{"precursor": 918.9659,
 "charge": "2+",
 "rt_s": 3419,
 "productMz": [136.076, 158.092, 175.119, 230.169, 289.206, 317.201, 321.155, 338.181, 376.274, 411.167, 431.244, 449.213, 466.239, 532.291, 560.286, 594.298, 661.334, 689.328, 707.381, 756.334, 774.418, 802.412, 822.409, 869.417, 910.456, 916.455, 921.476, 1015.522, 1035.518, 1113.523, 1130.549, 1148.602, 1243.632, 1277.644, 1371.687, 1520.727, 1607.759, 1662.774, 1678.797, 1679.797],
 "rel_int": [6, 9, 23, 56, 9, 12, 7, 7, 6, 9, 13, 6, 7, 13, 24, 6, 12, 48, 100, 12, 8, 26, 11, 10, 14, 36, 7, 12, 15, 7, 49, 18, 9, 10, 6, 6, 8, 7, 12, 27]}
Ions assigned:
  175.119 y1+
  338.181 y2+
  466.239 y3+
  594.298 y4+
  707.381 y5+
  822.409 y6+
  921.476 y7+
  1035.518 y8+
  1148.602 y9+
  1277.644 y10+
  1520.727 y12+
  317.201 b1+
  431.244 b2+
  560.286 b3+
  689.328 b4+
  802.412 b5+
  916.455 b6+
  1015.522 b7+
  1130.549 b8+
  1243.632 b9+
  1371.687 b10+
  158.092 y1-NH3+
  321.155 y2-NH3+
  449.213 y3-NH3+
  1113.523 b8-NH3+
  289.206 a1+
  532.291 a3+
  661.334 a4+
  774.418 a5+
  910.456 prec-NH3++
  136.076 immonium Y
  230.169 intact tag
Leading candidate: (+229.16)-SNEELNVDLQQYR
Posterior probability: 99%
Not ruled out: -
Modifications: a TMT 6/10/11-plex tag on the N-terminus
Monoisotopic mass: 1835.9216 Da
Precursor mass error: -2.4 ppm
Bond coverage: 12 of 12
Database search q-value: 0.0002
Protein's organism: Drosophila melanogaster
Precursor neutral mass: 1835.917 Da

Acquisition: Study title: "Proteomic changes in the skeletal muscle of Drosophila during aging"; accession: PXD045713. The sample is from Drosophila melanogaster. Recorded for this sample: run type: fraction series; strain: w1118; material: thorax (skeletal muscle), male; mixed conditions: age 1 week and 8 weeks; fraction: 2. The proteins underwent trypsin digestion. Run on Orbitrap Fusion, fragmented with HCD.